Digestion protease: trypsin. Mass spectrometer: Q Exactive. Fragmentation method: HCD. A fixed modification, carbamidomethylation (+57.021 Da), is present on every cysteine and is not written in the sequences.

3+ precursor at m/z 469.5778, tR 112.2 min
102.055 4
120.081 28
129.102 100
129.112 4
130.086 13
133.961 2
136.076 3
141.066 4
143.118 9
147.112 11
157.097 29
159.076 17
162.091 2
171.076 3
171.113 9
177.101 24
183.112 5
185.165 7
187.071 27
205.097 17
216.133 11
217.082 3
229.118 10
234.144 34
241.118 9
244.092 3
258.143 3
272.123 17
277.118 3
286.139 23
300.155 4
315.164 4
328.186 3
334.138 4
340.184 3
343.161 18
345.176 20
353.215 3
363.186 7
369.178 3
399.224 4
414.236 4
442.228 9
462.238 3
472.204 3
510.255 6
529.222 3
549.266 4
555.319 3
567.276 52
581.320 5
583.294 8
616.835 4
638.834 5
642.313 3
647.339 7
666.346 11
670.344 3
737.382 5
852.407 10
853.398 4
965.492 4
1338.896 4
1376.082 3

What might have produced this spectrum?
GVDAVIDAVGFESK
Confidence in the match: confident, 99%

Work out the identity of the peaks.
129.102 is a2, 567.276 is y5, 234.144 is y2, 157.097 is b2, 120.081 is immonium F, 187.071 is internal DA, 177.101 is internal GF-CO, 286.139 is internal VDA, 345.176 is y3-H2O, 343.161 is b4, 205.097 is internal GF, 159.076 is internal DA-CO, 272.123 is b3, 130.086 is y1-NH3, 147.112 is y1, 216.133 is y2-H2O, 666.346 is y6, 229.118 is internal ID, 852.407 is y8, 143.118 is internal AV-CO, 171.113 is internal AV, 442.228 is b5, 363.186 is y3, 510.255 is y4, 737.382 is y7, 965.492 is y9, 334.138 is internal GFE, 102.055 is immonium E, 549.266 is y5-H2O, 414.236 is a5, 300.155 is internal IDA, 399.224 is internal DAVI, 315.164 is a4, 277.118 is internal FE, 670.344 is b7, 217.082 is internal ES, 328.186 is internal VID

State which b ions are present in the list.
b2, b3, b4, b5 and b7.

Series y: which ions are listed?
y1, y2, y3, y4, y5, y6, y7, y8 and y9.